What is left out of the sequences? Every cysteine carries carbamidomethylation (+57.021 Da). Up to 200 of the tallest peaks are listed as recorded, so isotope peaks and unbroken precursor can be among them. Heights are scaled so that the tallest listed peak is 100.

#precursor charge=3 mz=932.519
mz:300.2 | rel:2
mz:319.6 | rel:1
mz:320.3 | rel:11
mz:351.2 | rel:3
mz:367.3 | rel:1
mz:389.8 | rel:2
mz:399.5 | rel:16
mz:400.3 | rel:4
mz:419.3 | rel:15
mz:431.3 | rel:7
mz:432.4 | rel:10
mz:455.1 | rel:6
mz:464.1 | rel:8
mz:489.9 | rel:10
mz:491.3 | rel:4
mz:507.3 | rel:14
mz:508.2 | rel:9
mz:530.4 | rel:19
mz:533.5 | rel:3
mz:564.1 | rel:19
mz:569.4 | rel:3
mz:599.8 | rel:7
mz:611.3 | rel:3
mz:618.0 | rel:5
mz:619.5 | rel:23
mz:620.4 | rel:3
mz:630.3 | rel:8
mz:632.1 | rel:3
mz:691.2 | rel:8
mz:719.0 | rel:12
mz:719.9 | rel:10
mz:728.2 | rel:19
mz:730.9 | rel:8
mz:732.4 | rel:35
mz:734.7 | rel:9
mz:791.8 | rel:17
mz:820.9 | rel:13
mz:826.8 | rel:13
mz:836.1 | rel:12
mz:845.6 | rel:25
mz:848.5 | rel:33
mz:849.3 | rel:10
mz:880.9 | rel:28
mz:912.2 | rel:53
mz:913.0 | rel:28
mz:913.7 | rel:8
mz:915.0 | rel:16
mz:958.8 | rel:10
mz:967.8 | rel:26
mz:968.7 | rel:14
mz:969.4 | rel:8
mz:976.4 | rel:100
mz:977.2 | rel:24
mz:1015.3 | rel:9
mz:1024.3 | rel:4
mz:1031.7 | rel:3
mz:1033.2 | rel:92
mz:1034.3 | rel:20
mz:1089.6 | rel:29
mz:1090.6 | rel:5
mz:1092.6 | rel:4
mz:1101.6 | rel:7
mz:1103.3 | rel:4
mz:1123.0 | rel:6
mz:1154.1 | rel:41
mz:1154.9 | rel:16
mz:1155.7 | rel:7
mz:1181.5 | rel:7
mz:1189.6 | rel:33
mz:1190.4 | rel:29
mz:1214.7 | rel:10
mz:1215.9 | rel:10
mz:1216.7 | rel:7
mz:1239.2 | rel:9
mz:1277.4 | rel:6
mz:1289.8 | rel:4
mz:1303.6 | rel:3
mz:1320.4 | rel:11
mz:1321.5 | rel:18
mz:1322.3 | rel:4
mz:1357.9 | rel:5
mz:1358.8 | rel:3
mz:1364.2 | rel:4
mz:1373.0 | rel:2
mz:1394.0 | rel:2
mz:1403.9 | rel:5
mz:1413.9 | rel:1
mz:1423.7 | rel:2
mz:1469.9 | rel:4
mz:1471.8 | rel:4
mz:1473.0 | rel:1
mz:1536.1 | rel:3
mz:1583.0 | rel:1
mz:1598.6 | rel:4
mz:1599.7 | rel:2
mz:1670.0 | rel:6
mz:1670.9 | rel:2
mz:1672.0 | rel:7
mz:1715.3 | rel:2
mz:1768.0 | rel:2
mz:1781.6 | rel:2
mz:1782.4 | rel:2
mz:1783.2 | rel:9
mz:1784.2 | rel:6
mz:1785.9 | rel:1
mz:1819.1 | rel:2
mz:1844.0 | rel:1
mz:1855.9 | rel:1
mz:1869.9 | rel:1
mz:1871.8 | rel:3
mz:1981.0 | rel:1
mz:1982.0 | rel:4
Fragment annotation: b2 at 320.3, y7²⁺ at 399.5, b3 at 419.3, y3 at 431.3, y8²⁺ at 464.1, y9²⁺ at 507.3, y4 at 530.4, y10²⁺ at 564.1, b5 at 619.5, b5 iso1 at 620.4, b6 at 732.4, y14²⁺ at 791.8, b14-H2O²⁺ at 826.8, b7 at 845.6, y23³⁺ at 880.9, y16²⁺ at 912.2, y17²⁺ at 976.4, y19²⁺ at 1089.6, b9 at 1101.6, y20²⁺ at 1154.1, y21²⁺ at 1189.6, b10 at 1214.7, b10 iso1 at 1215.9, y22²⁺ at 1239.2, y23²⁺ at 1320.4, b14 at 1670.0, b14 iso1 at 1670.9, b17-NH3 at 1982.0
Peptide matches: {"[Carbamyl]-IYVAELIQQLQQQALSEPAVVQKR": "fairly high"}
Elemental formula: C124H207N35O38
Calculated monoisotopic mass: 2794.5341 Da
Explained intensity: 45%
From protein: Large ribosomal subunit protein bL28m (MRPL28, Q13084)
Protein positions: 229-252
Observed mass: 2794.535 Da

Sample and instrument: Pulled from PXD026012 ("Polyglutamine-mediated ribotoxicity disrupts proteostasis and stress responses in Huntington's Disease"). The study's record names Homo sapiens and Mus musculus. Sample conditions: method: CID, ion trap MS/MS peak list (MaxQuant). Digestion protease: trypsin. The fragment scans are low resolution (about ±0.5 m/z).